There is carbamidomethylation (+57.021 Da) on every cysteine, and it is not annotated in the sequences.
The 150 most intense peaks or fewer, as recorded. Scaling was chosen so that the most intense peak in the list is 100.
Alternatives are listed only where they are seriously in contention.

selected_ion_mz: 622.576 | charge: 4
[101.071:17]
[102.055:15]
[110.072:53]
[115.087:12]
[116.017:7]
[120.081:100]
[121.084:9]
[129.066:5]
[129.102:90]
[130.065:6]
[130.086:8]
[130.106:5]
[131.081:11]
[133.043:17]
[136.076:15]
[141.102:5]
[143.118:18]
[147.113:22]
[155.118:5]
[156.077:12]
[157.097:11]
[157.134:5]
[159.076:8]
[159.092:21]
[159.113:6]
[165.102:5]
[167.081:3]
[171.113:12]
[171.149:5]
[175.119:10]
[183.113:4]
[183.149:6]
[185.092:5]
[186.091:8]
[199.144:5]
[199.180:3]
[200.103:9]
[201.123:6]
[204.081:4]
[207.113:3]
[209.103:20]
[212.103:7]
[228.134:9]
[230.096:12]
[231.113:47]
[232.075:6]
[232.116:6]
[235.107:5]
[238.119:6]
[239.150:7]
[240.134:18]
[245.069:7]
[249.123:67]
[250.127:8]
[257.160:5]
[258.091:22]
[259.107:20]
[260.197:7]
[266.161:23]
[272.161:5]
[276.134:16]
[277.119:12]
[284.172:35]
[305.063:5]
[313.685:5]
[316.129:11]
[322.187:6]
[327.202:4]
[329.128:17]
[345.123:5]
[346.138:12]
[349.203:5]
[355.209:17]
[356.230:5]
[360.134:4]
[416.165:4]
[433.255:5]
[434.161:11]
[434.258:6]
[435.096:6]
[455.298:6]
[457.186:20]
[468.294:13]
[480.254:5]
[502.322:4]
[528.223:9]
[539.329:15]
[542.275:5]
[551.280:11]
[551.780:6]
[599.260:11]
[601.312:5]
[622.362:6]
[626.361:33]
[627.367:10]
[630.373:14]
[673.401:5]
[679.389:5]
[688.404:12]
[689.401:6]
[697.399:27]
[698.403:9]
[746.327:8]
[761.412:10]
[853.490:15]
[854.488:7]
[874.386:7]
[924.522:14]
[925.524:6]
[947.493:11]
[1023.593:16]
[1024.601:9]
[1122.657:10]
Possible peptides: {"EFSPCAQAAFQKVVAGVASALAHK": 0.99}
Molecular formula: C111H175N31O32S
Cleavages seen: 13 of 23
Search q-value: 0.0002
Protein match: Globin a4 (Hbb, A6I7B6)
Protein positions: 122-145
Precursor neutral mass: 2486.275 Da
Residues the ladder does not order: E1-F2, S3-K12
Assignments:
101.071,Imm-Q
102.055,a1
110.072,Imm-H
120.081,Imm-F
121.084,Imm-F 13C
129.066,internal-AG
129.102,y1-H2O
130.086,y1-NH3
130.106,y1-H2O 13C
131.081,internal-AS-CO
133.043,Imm-C(cam)
143.118,internal-VA-CO
147.113,y1
157.097,internal-GV
159.076,internal-AS
167.081,internal-SP-H2O
171.113,internal-VA
171.149,internal-VV-CO
185.092,internal-SP
199.144,internal-VV
200.103,internal-AQ
204.081,internal-CA-CO
207.113,internal-FS-CO
209.103,internal-AH
228.134,internal-VAG
230.096,internal-PC-CO
232.075,internal-CA
235.107,internal-FS
249.123,a2
250.127,a2 13C
257.160,internal-QK
258.091,internal-PC
259.107,b2-H2O
266.161,y8^3+
272.161,internal-SAL
276.134,internal-FQ
277.119,b2
284.172,y2
313.685,y6^2+
322.187,internal-LAH
327.202,internal-VVAG
329.128,internal-PCA
345.123,internal-SPC
346.138,b3-H2O
349.203,y7^2+
355.209,y3
356.230,internal-QKV
360.134,internal-CAQ
455.298,internal-QKVV
457.186,internal-PCAQ
468.294,y4
528.223,internal-PCAQA
539.329,y5
599.260,internal-PCAQAA
626.361,y6
627.367,y6 13C
679.389,y7-H2O
697.399,y7
698.403,y7 13C
853.490,y9
854.488,y9 13C
924.522,y10
925.524,y10 13C
1023.593,y11
1024.601,y11 13C
1122.657,y12

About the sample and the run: Species of origin: Rattus norvegicus. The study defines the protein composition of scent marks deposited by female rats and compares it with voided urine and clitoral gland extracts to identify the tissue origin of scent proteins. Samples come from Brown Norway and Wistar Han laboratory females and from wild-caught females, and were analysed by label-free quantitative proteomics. The sample: method: nanoLC-MS/MS, data-dependent acquisition, label-free. Proteolytic enzyme: trypsin.